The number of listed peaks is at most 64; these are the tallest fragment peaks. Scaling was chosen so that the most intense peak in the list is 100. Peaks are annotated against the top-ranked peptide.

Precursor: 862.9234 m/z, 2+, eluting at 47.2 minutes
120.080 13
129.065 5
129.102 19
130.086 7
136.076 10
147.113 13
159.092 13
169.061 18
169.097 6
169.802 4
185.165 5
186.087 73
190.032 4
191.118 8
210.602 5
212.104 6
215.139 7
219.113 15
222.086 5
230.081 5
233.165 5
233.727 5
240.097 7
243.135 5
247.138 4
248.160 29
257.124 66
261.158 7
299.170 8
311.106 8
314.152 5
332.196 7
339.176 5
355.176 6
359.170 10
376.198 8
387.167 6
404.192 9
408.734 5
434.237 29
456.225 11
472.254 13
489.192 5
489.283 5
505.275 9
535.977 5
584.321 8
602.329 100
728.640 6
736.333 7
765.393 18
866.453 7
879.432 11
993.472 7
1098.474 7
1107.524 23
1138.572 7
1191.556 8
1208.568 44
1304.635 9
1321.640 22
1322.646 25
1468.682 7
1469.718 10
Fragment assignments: 602.329 [y5]; 186.087 [b2]; 257.124 [b3]; 1208.568 [y10]; 434.237 [y3]; 248.160 [y2]; 1322.646 [y11 isotope]; 1107.524 [y9]; 1321.640 [y11]; 129.102 [y1-H2O]; 169.061 [b2-NH3]; 765.393 [y6]; 219.113 [internal AF]; 147.113 [y1]; 159.092 [Imm-W]; 120.080 [Imm-F]; 456.225 [internal PAWT]; 879.432 [y7]; 359.170 [internal AWT]; 136.076 [Imm-Y]; 505.275 [y4]; 404.192 [b4]; 1304.635 [y11-NH3]; 584.321 [y5-H2O]; 376.198 [a4]; 191.118 [internal AF-CO]; 332.196 [internal AFL]; 215.139 [internal LT]; 240.097 [b3-NH3]; 130.086 [y1-NH3]; 261.158 [internal FL]; 993.472 [y8]; 355.176 [internal PAW]; 169.097 [internal PA]; 387.167 [b4-NH3]; 233.165 [internal FL-CO]
Proposed peptide: GQAFLTNNNYPAWTK, 99%
Molecular formula: C79H113N21O23
Bonds covered: 13 of 14
Protein match: Gelsolin-like (LOC103504813, A0A1S4E792)
Position in protein: 246-260
Observed mass: 1723.832 Da
Stretches of unproven order: G1-Q2

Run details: The sample was taken from Diaphorina citri. Digestion was done with trypsin. The instrument used was Q Exactive.